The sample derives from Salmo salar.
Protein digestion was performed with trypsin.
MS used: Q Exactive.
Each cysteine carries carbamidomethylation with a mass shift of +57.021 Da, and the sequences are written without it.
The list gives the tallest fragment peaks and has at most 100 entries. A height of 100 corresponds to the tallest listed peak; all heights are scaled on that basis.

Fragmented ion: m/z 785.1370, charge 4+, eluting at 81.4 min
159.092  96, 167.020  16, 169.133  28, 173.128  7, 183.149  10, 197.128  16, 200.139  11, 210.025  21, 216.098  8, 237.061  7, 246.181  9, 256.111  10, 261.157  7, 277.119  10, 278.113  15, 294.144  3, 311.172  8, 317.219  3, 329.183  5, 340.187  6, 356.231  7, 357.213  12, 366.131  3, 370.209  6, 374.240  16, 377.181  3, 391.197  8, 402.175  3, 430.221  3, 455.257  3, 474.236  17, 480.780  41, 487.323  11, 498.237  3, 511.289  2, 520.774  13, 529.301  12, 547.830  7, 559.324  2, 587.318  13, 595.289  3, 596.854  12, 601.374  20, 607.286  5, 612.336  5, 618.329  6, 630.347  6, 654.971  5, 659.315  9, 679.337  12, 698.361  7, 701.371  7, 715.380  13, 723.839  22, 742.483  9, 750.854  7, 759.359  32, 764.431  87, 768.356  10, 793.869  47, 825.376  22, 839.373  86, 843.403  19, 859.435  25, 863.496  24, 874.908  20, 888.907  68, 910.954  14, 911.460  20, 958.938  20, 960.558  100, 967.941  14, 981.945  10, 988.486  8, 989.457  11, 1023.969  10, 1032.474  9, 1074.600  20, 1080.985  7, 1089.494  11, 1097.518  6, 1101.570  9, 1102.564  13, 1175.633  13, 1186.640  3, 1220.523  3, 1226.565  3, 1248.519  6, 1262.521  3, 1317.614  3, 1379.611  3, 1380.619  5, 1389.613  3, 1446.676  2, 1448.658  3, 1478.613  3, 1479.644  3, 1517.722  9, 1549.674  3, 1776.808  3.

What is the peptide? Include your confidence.
KAESLTASDREEEACVWTNPVYNIQVK - 0.99

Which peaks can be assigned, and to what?
960.56 -> y8, 159.09 -> W immonium, 764.43 -> y6, 839.37 -> b15++, 888.91 -> b16++, 480.78 -> y8++, 759.36 -> b14++, 169.13 -> PV-CO internal, 863.50 -> y7, 723.84 -> b13++, 601.37 -> y5, 1074.60 -> y9, 911.46 -> y15++ M+1, 474.24 -> NPVY internal, 197.13 -> PV internal, 374.24 -> y3, 278.11 -> YN internal, 910.95 -> y15++, 587.32 -> PVYNI internal, 1175.63 -> y10, 715.38 -> PVYNIQ internal, 357.21 -> y3-NH3, 529.30 -> b5, 487.32 -> y4, 1089.49 -> b19++, 200.14 -> b2, 981.95 -> b17++, 1023.97 -> b18-NH3++, 1517.72 -> b14, 246.18 -> y2, 659.32 -> b12++, 1032.47 -> b18++, 216.10 -> TN internal, 391.20 -> YNI internal, 311.17 -> b3-H2O, 356.23 -> y3-H2O, 1080.99 -> b19-NH3++, 750.85 -> b14-NH3++, 701.37 -> b7, 630.35 -> b6, 612.34 -> b6-H2O, 654.97 -> b17+++, 329.18 -> b3, 1776.81 -> b16, 402.18 -> WTN internal, 1317.61 -> b12, 377.18 -> VYN internal, 511.29 -> b5-H2O, 1446.68 -> b13

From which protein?
Complement C3 (LOC106569365, A0A1S3LZ12), residues 1512 to 1538.

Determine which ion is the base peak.
Ion: y8. m/z: 960.558. Corresponds to the last 8 residues (PVYNIQVK), charge 1+.

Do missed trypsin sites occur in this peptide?
2, after K1 and R10.

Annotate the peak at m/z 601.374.
mz=601.374; ion=y5; description=the last 5 residues (NIQVK), charge 1+